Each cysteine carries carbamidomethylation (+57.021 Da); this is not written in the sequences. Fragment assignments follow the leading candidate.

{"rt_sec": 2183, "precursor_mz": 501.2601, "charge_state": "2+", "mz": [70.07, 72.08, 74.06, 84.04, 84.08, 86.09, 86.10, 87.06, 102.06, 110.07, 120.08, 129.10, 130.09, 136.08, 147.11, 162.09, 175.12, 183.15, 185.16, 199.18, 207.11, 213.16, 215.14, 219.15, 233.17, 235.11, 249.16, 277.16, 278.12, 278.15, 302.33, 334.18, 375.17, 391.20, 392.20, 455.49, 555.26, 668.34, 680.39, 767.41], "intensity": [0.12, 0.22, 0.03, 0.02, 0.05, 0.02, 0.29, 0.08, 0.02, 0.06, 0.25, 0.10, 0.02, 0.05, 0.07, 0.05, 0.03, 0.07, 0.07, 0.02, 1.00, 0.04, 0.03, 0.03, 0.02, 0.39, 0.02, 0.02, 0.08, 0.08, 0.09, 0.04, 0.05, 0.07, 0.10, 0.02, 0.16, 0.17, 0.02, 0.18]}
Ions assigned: 147.11 = y1 +K, 278.15 = y2 +M, 392.20 = y3 +N, 555.26 = y4 +Y, 668.34 = y5 +L, 767.41 = y6 +V, 235.11 = b2 +SF, 334.18 = b3 +V, 129.10 = y1-H2O, 130.09 = y1-NH3, 375.17 = y3-NH3, 207.11 = a2, 185.16 = internal VL-CO, 213.16 = internal VL, 249.16 = internal LY-CO, 277.16 = internal LY, 391.20 = internal LYN, 72.08 = Imm-V, 84.08 = Imm-K-NH3, 86.10 = Imm-L/I, 87.06 = Imm-N, 120.08 = Imm-F, 136.08 = Imm-Y
Plausible peptides: {"SFVLYNMK": "99%"}
PTMs: none
Monoisotopic mass: 1000.5052 Da
Intensity explained: 83%
Cleavages seen: 6 of 7
Order not shown by the fragments: S1-F2

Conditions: Sampled organism(s): Giardia duodenalis assemblage B. Protein digestion was performed with trypsin. Acquisition details: instrument Q Exactive HF, fragmentation HCD.